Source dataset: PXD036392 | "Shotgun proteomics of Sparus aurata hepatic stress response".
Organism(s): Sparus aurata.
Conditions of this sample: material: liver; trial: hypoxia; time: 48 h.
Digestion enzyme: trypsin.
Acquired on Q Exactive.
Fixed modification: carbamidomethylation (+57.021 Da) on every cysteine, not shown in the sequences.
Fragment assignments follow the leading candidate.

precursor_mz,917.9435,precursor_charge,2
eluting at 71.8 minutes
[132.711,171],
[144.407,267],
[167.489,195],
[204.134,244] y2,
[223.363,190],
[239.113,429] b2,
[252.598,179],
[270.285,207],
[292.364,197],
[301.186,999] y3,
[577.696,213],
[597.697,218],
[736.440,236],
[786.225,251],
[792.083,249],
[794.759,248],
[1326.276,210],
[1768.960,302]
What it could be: {"THQYDTNVSPMFIPGK": "60%"}
Precursor neutral mass: 1833.872 Da